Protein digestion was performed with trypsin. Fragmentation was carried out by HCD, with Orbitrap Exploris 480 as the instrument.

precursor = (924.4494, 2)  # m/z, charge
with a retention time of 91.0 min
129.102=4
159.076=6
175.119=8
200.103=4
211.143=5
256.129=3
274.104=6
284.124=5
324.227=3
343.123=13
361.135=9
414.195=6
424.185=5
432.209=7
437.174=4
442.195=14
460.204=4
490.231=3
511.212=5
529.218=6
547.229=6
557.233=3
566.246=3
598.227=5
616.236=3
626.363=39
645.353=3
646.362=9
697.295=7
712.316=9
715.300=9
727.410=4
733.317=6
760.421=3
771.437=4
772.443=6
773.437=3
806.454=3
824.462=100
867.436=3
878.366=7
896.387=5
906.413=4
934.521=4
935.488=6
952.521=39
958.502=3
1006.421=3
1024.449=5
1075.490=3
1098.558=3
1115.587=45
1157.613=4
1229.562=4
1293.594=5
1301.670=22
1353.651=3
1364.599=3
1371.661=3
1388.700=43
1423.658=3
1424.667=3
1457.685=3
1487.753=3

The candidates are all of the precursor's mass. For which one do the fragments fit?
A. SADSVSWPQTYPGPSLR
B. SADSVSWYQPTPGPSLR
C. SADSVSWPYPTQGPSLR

B: SADSVSWYQPTPGPSLR.

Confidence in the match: very high, 99%
Peak identities:
| m/z | ion |
|---|---|
| 824.46 | y8 |
| 1115.59 | y10 |
| 1388.70 | y12 |
| 626.36 | y6 |
| 952.52 | y9 |
| 1301.67 | y11 |
| 442.20 | b5-H2O |
| 343.12 | b4-H2O |
| 361.14 | b4 |
| 715.30 | b7-H2O |
| 175.12 | y1 |
| 432.21 | a5 |
| 878.37 | b8-H2O |
| 159.08 | b2 |
| 274.10 | b3 |
| 935.49 | y9-NH3 |
| 733.32 | b7 |
| 547.23 | b6 |
| 896.39 | b8 |
| 1024.45 | b9 |
| 460.20 | b5 |
| 934.52 | y9-H2O |
| 727.41 | y7 |
| 1098.56 | y10-NH3 |
| 1371.66 | y12-NH3 |
| 256.13 | TPG internal |
| 1487.75 | y13 |
| 806.45 | y8-H2O |
| 1006.42 | b9-H2O |
| 490.23 | YQPT internal |